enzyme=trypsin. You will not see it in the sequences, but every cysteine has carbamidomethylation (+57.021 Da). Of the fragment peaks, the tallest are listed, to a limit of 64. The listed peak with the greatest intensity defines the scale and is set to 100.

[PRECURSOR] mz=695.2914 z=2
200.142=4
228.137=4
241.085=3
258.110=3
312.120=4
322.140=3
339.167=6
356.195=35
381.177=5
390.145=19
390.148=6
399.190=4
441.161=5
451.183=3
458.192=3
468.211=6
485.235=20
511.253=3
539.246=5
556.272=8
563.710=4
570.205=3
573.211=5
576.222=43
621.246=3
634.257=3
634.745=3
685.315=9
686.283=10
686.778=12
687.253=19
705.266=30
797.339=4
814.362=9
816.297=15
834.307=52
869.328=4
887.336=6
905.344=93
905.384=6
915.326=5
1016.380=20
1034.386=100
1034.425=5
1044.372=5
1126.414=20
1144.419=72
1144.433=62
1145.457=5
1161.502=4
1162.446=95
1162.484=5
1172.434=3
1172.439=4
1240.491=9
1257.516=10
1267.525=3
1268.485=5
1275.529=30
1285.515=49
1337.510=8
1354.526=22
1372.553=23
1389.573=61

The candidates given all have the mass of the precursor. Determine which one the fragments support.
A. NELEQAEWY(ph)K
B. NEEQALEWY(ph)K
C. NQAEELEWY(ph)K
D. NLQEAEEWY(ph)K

Answer: D
Counting the matched b and y ions gives 6 for A, 6 for B, 6 for C and 14 for D.

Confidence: 99%
Peak labels: a2+ = 200.14, b2+ = 228.14, internal-QE = 258.11, b3-NH3+ = 339.17, b3+ = 356.20, y2+ = 390.15, b4-NH3+ = 468.21, b4+ = 485.24, b5-NH3+ = 539.25, b5+ = 556.27, y8-NH3++ = 573.21, y3+ = 576.22, b6+ = 685.32, p-H2O++ = 686.28, p-NH3++ = 686.78, y4-H2O+ = 687.25, y4+ = 705.27, b7-NH3+ = 797.34, b7+ = 814.36, y5-H2O+ = 816.30, y5+ = 834.31, y6-H2O+ = 887.34, y6+ = 905.34, y7-H2O+ = 1016.38, y7+ = 1034.39, y8-H2O+ = 1144.43, y8+ = 1162.45, y9-H2O+ = 1257.52, y9+ = 1275.53, p+ = 1389.57